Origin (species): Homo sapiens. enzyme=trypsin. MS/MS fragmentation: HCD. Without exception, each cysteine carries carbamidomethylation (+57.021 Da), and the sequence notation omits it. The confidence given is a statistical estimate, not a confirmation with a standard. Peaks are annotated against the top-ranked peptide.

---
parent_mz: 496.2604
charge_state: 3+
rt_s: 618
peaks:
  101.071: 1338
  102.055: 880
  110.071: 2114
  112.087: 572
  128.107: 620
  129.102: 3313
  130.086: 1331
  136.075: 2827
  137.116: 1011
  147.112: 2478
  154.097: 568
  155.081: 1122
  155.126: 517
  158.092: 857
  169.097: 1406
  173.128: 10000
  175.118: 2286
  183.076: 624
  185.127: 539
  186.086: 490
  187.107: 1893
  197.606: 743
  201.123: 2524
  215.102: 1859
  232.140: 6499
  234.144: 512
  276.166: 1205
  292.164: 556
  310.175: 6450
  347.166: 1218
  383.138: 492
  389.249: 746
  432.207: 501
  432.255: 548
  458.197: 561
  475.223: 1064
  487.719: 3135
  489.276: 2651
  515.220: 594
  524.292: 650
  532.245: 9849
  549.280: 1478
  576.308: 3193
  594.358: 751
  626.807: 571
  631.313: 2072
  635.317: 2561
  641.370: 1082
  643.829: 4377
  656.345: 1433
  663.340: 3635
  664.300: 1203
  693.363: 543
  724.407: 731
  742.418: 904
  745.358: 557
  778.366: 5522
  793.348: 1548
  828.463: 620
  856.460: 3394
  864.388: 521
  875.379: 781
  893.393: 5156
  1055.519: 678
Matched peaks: 101.071 imm Q; 112.087 imm R-NH3; 158.092 y1-NH3; 173.128 a2; 175.118 y1; 186.086 GQ internal; 201.123 b2; 232.140 y2; 347.166 y3; 458.197 y4-NH3; 475.223 y4; 515.220 y5-NH3; 532.245 y5; 631.313 y6; 635.317 y12-NH3²⁺; 641.370 b6; 643.829 y12²⁺; 693.363 y13²⁺; 724.407 b7-H2O; 742.418 b7; 745.358 y7; 828.463 a8; 856.460 b8
Plausible peptides:
1. TVVRGQTNVGQDGR	99%
Modifications: none; Chemical formula: C59H103N23O22; Precursor mass error: -3.6 ppm; Share of listed intensity explained: 45%; From protein: Vacuolar protein sorting-associated protein 53 homolog (VPS53, Q5VIR6); Organism: Homo sapiens; Observed mass: 1485.759 Da; Order not shown by the fragments: V3-Q6